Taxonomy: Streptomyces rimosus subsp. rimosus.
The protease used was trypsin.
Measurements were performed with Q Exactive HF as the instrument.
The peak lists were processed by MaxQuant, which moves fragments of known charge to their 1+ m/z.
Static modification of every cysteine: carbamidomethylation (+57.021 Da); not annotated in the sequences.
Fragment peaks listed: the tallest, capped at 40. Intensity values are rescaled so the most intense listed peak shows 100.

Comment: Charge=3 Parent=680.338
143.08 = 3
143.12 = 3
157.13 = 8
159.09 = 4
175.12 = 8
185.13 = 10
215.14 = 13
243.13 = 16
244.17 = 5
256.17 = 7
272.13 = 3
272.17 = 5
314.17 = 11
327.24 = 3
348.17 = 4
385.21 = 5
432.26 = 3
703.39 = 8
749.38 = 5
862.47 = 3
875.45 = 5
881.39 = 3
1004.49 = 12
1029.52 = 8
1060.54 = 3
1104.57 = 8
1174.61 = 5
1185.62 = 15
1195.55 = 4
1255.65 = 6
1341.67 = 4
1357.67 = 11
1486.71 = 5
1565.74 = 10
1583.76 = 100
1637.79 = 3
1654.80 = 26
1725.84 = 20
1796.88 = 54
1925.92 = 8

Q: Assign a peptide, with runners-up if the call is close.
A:
1) LEAAAPEGDRPGGDACAILR (high, 99%)

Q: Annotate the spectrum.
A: y1 +R (175.12), y6 (703.39), y8 +GD (875.45), y10 +PG (1029.52), y11 +R (1185.62), y13 +GD (1357.67), y14 +E (1486.71), y15 +P (1583.76), y16 +A (1654.80), y17 +A (1725.84), y18 +A (1796.88), y19 +E (1925.92), b2 +LE (243.13), b3 +A (314.17), b4 +A (385.21), y15-H2O (1565.74), a2 (215.14), internal AA (143.08), internal AI-CO (157.13), internal AI (185.13), internal EAA (272.13)